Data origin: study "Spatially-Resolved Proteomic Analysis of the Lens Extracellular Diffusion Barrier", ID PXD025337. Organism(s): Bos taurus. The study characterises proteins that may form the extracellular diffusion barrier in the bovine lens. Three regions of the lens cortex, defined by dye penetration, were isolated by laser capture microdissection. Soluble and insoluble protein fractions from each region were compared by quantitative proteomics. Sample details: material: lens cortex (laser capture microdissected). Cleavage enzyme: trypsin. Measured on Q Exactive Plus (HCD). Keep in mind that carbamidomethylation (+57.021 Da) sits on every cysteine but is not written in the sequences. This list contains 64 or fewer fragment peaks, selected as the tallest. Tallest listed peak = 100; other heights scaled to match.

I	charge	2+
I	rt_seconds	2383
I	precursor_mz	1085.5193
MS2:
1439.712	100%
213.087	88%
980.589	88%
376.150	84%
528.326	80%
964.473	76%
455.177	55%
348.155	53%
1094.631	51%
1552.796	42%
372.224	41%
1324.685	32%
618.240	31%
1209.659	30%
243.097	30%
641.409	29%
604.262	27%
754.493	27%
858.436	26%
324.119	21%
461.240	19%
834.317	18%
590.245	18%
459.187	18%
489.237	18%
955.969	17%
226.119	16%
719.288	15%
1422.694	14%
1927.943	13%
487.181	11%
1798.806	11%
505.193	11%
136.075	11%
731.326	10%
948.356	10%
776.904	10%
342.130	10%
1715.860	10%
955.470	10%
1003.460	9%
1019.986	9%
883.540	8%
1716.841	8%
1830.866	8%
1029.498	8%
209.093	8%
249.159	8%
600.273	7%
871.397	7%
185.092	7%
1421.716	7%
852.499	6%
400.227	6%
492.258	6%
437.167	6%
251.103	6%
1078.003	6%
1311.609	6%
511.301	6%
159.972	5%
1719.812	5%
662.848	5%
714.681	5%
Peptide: [+42.0106]-AEPDYIDDDNPELIRPQK
P(correct): 99%
Modified residues: acetylation on the N-terminus; Formula: C94H144N24O35; Theoretical neutral mass: 2169.0226 Da; Error: +0.7 ppm; Intensity explained: 83%; Bonds covered: 13 of 17; Protein's organism: Bos taurus; Precursor neutral mass: 2169.024 Da; Residues whose order the peaks leave open: A1-E2, P3-D4, P16-K18
Annotation:
1439.712 y12
213.087 int PD
980.589 y8
376.150 int PDY
528.326 y4
964.473 y16 2+
455.177 b4
1094.631 y9
1552.796 y13
372.224 y3
1324.685 y11
618.240 b5
1209.659 y10
243.097 b2
641.409 y5
604.262 int PDYID
754.493 y6
858.436 y14 2+
324.119 int EPD-H2O
590.245 a5
489.237 int PDYI
955.969 y16-NH3 2+
226.119 int PQ
719.288 int PDYIDD
1422.694 y12-NH3
1927.943 y16
1798.806 b15
505.193 int EPDY
136.075 imm(Y)
731.326 b6
776.904 y13 2+
342.130 int EPD
1715.860 y14
955.470 y16-H2O 2+
1003.460 b17-H2O 2+
1019.986 y17-H2O 2+
883.540 y7
185.092 int PD-CO
437.167 b4-H2O
511.301 y4-NH3
662.848 y11 2+